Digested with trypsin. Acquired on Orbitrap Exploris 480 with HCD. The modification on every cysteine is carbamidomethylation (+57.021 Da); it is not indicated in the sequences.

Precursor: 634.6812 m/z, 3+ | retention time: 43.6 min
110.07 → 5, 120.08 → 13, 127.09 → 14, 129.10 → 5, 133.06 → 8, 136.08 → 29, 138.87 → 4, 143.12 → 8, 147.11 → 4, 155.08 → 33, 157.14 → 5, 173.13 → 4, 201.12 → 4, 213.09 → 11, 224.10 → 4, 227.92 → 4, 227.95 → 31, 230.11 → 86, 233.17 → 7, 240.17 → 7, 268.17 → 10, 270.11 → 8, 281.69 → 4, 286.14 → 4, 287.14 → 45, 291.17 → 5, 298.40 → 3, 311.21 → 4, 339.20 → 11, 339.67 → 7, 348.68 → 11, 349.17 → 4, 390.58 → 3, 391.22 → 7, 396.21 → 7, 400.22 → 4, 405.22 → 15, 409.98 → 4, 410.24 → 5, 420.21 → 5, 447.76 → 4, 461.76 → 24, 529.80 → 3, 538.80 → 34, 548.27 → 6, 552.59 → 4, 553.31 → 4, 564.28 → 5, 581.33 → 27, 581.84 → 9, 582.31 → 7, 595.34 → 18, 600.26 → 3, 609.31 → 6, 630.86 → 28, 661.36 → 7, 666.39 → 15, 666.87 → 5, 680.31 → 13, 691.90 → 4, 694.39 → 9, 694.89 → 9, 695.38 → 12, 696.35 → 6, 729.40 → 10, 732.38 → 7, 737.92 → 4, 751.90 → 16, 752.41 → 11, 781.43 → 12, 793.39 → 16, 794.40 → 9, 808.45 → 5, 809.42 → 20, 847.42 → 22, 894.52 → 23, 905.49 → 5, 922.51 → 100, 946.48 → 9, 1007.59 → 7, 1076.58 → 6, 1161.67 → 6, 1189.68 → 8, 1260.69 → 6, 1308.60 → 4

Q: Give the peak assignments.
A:
110.07	immonium H
127.09	int PG-CO
133.06	y1
155.08	int PG
173.13	a2
201.12	b2
213.09	y2-NH3
230.11	y2
268.17	int LPG
270.11	y3-NH3
287.14	y3
339.20	int PGIA
339.67	b6-H2O 2+
348.68	b6 2+
396.21	b7-H2O 2+
400.22	y4
405.22	b7 2+
410.24	int PGIAA
461.76	b8 2+
529.80	b10-H2O 2+
538.80	b10 2+
595.34	b11 2+
609.31	b5
630.86	b12 2+
666.39	b13 2+
694.89	b14 2+
696.35	b6
751.90	b15 2+
781.43	a7
808.45	b16 2+
809.42	b7
894.52	a8
905.49	b8-NH3
922.51	b8
1076.58	b10
1161.67	a11
1189.68	b11
1260.69	b12

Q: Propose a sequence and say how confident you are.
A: SLRDHSLLPGIAAGNIGPN
Conf.: 0.99

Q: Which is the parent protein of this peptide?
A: Acyl-coenzyme A oxidase (Acox2, A0AAX6Q463, Heterocephalus glaber), residues 226 to 244; it is shared, with other genes numbering 1.

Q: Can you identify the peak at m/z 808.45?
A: m/z 808.45 corresponds to b16 2+, i.e. the first 16 residues (SLRDHSLLPGIAAGNI), charge 2+.

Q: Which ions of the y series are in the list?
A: y1, y2, y3 and y4.